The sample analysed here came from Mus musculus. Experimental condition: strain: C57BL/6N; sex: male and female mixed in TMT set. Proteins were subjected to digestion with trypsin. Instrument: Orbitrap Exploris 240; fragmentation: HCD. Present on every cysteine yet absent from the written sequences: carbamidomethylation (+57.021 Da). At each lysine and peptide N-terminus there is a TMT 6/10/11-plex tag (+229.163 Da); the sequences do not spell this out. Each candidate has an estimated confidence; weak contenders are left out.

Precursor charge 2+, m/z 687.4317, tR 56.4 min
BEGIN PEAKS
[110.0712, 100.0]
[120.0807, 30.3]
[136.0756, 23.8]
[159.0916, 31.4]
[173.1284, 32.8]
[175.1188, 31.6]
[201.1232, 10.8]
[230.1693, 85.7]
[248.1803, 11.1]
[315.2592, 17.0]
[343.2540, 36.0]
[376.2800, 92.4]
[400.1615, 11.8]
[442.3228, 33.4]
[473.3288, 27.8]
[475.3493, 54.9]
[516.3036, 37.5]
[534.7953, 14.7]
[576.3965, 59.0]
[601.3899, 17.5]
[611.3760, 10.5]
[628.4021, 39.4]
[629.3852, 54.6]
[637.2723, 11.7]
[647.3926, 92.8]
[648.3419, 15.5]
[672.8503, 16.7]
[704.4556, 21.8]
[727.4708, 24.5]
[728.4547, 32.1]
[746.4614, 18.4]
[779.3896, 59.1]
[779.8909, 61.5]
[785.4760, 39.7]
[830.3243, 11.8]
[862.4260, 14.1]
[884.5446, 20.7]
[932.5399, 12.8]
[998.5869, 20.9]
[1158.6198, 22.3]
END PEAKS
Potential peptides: {"LVWVPSSK": 0.99}
Error: +0.3 ppm; Bond coverage: 5 of 7; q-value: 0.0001; From protein: Myosin-9 (Myh9, Q8VDD5); Residues: 31-38; Species: Mus musculus; Measured neutral mass: 1372.849 Da; Order not shown by the fragments: P5-S7
Fragment annotation:
376.2800,y1
647.3926,y4
746.4614,y5
932.5399,y6
516.3036,y7++
343.2540,b1
442.3228,b2
628.4021,b3
727.4708,b4
998.5869,b7
629.3852,y4-H2O
728.4547,y5-H2O
315.2592,a1
159.0916,imm W
230.1693,cleaved tag